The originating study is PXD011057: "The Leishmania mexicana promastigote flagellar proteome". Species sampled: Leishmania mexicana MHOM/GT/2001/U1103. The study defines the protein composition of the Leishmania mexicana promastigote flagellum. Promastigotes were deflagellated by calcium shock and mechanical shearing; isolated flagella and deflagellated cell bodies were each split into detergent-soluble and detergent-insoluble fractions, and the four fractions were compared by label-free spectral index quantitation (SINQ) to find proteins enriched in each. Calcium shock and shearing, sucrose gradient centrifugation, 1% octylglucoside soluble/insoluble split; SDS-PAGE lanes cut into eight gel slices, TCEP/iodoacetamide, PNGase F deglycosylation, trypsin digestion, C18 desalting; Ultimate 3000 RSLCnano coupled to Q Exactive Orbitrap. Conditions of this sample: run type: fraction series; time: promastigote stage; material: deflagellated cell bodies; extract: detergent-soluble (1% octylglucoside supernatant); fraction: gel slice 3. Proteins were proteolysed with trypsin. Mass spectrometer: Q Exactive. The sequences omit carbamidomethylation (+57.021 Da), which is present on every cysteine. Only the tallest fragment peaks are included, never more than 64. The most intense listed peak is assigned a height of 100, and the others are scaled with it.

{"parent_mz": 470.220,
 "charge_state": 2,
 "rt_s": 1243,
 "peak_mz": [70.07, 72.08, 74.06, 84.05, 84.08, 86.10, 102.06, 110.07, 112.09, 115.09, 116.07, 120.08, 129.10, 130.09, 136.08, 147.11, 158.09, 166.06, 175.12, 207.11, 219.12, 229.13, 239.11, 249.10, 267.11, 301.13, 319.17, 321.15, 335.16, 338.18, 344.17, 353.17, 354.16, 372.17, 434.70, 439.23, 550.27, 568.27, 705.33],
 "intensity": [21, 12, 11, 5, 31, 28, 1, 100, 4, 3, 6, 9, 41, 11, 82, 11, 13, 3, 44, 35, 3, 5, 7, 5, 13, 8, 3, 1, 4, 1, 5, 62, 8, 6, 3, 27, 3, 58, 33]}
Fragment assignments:
ion	m/z
y1 +R	175.12
y2 +Y	338.18
y3 +T	439.23
y4 +E	568.27
y5 +H	705.33
y5(2+)	353.17
y6(2+) +Y	434.70
b3 +AYH	372.17
y1-NH3	158.09
y2-NH3	321.15
y4-H2O	550.27
a2	207.11
int HE-CO	239.11
int HE-H2O	249.10
int HE	267.11
int YH	301.13
Imm-T	74.06
Imm-E-H2O	84.05
Imm-E	102.06
Imm-H	110.07
Imm-R-NH3	112.09
Imm-Y	136.08
Proposed peptides:
#1 AYHETYR, probability 0.99
Chemical formula: C42H58N12O13
Theoretical neutral mass: 938.4246 Da
Explained intensity: 72%
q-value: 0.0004
Protein: 5-methyltetrahydropteroyltriglutamate--homocysteine S-methyltransferase (LMXM_30_0010, E9B1E9)
Position in protein: 231-237
Protein's organism: Leishmania mexicana
Measured neutral mass: 938.425 Da
Order not fixed by the main ion series: none